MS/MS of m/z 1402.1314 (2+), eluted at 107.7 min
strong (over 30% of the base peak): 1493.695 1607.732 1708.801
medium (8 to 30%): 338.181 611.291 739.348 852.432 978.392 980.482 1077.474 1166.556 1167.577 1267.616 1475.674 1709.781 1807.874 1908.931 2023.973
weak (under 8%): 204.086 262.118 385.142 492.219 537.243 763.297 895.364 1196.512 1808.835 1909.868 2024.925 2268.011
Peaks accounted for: 338.181 y2, 611.291 y4, 739.348 y5, 852.432 y6, 980.482 y7, 1166.556 y9, 1267.616 y10, 1493.695 y12, 1607.732 y13, 1708.801 y14, 1807.874 y15, 1908.931 y16, 2023.973 y17, 537.243 b5, 895.364 b8, 1196.512 b11, 1475.674 y12-H2O, 763.297 b7-NH3, 978.392 b9-H2O, 1077.474 b10-H2O, 262.118 int(FN)
First choice: GAFNFDQDTVTNPETGEQIQSWYR
Confidence in the match: confident
Lower-ranked matches: none close
PTMs: none
Elemental formula: C123H175N33O43
Bond coverage: 14 of 23
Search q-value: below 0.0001

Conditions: The sample was obtained from Cricetulus griseus. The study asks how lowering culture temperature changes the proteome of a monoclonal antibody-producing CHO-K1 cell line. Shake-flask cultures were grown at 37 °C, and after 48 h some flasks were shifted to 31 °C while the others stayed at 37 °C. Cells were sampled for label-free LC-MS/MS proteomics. Sample details: strain: CHO-K1 (monoclonal antibody producing); material: cells; medium: SFM-II; treatment: 37 °C (no shift). Peptides were produced with trypsin as the protease. Instrument and fragmentation method: Orbitrap Eclipse, HCD.